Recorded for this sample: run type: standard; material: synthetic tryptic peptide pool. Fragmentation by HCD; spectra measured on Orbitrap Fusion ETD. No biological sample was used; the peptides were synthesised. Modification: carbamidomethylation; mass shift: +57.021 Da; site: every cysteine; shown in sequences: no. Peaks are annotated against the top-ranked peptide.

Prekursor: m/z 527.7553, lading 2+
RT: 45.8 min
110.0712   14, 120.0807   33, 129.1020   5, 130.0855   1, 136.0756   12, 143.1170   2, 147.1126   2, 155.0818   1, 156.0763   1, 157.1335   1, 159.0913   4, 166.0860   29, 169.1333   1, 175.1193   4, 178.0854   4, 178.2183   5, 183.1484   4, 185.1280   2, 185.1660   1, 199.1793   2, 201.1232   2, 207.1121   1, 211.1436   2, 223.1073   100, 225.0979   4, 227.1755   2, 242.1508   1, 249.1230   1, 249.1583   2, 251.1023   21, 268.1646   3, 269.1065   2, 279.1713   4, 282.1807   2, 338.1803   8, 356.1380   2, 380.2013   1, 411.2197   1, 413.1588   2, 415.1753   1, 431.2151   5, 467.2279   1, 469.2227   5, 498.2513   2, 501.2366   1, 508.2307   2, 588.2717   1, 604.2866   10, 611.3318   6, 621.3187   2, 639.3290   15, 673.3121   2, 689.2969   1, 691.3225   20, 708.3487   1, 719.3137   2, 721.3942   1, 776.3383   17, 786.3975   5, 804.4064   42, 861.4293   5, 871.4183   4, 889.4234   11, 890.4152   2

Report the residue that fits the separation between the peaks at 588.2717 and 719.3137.
The separation is 131.0420, consistent with methionine (M) at residue mass 131.0405.

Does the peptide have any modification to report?
None to report.

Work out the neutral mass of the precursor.
Take the m/z, subtract 1.00728, multiply what remains by 2, and you get 1053.496 Da.

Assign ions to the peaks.
110.0712: immonium H, 120.0807: immonium F, 136.0756: immonium Y, 166.0860: y1, 201.1232: internal LS, 223.1073: a2, 225.0979: internal SH, 251.1023: b2, 269.1065: internal HM, 279.1713: y2, 338.1803: internal LSH, 356.1380: internal SHM, 413.1588: internal SHMG, 467.2279: y4, 469.2227: internal LSHM, 588.2717: b5, 604.2866: y5, 673.3121: y6-H2O, 691.3225: y6, 719.3137: b6, 776.3383: b7, 786.3975: y7-H2O, 804.4064: y7, 861.4293: a8, 871.4183: b8-H2O, 889.4234: b8, 890.4152: b8+i

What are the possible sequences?
SYLSHMGLF (0.99)

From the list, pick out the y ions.
y1, y2, y4, y5, y6 and y7.